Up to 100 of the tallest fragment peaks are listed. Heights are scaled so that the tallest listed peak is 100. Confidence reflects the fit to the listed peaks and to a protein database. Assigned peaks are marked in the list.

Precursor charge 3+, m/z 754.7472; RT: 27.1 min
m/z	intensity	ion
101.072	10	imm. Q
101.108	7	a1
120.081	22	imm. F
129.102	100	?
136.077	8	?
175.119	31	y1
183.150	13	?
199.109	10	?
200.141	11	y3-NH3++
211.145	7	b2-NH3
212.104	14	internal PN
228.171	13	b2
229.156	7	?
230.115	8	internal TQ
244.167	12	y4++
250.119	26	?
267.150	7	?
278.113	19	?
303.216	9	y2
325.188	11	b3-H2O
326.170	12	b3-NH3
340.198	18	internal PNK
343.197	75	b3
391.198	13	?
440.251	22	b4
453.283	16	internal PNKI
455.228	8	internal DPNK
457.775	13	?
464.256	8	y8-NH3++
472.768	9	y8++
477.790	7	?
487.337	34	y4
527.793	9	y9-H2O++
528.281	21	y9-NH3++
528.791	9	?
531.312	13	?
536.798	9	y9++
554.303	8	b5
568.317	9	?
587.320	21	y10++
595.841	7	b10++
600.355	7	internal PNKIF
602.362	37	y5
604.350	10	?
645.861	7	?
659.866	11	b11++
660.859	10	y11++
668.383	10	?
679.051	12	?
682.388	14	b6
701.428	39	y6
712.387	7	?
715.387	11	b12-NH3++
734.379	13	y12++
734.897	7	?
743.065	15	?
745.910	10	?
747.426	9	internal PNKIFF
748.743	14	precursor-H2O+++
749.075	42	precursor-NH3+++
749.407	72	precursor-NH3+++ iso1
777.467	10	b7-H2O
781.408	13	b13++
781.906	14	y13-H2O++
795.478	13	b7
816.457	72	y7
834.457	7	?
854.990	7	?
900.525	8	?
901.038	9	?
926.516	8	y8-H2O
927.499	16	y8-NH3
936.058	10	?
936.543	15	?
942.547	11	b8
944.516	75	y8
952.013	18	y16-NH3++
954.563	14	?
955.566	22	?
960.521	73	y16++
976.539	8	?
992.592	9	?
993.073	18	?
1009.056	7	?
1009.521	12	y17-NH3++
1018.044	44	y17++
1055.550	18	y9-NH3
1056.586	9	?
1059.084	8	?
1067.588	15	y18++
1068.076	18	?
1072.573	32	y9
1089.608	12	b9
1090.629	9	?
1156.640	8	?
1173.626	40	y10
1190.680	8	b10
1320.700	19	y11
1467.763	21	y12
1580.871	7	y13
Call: KVDPNKIFFTQQDVDALKR
Confidence in the match: high
PTMs: none
Precursor mass error: +1.3 ppm
Explained intensity: 71%
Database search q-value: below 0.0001
Protein: Carboxyl-terminal protease (Amuc_1631, B2UM07)
Organism: Akkermansia muciniphila
Measured neutral mass: 2261.220 Da
Stretches of unproven order: A16-L17

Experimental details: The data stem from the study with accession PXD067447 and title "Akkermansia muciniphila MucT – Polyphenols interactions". Sampled organism(s): Akkermansia muciniphila ATCC BAA-835. Recorded for this sample: strain: MucT (ATCC BAA-835); material: cells; medium: basal medium; treatment: vehicle control; time: 12 h. The peptides result from digestion with trypsin. The instrument was Orbitrap Exploris 480, and the fragmentation method was HCD.